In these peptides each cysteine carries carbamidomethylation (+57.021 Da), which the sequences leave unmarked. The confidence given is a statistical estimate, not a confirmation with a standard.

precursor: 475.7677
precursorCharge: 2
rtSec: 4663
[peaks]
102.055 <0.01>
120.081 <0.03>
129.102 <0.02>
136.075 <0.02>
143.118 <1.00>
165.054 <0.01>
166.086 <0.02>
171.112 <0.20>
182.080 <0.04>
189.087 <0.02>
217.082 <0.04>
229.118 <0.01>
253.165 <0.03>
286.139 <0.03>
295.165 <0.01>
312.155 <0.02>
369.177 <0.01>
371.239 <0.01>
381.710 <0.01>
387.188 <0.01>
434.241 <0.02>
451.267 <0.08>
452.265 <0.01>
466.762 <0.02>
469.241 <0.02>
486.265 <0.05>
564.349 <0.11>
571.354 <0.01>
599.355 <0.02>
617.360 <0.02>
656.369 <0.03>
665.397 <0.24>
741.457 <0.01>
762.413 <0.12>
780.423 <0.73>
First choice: GIDTIRLY [0.99]
Elemental formula: C43H71N11O13; Calculated mass: 949.5233 Da; Bond coverage: 6 of 7; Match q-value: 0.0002; Species: Homo sapiens
Explained peaks:
- 136.075: immonium Y
- 143.118: a2
- 171.112: b2
- 182.080: y1
- 189.087: int(DT-CO)
- 217.082: int(DT)
- 229.118: int(ID)
- 286.139: b3
- 295.165: y2
- 369.177: b4-H2O
- 371.239: int(TIR)
- 381.710: y6-H2O++
- 387.188: b4
- 434.241: y3-NH3
- 451.267: y3
- 466.762: parent-H2O++
- 486.265: int(DTIR)
- 564.349: y4
- 656.369: b6
- 665.397: y5
- 762.413: y6-H2O
- 780.423: y6

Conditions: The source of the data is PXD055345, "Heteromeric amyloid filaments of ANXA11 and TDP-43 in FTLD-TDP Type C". Taxonomy: Homo sapiens. Experimental condition: material: prefrontal cortex, sarkosyl-insoluble filament extract; clinical group: FTLD-TDP type C; extract: sarkosyl-insoluble, chymotrypsin digest; fraction: 4. Protease used: chymotrypsin. Peptides were fragmented with HCD and the spectra were recorded on Q Exactive Plus.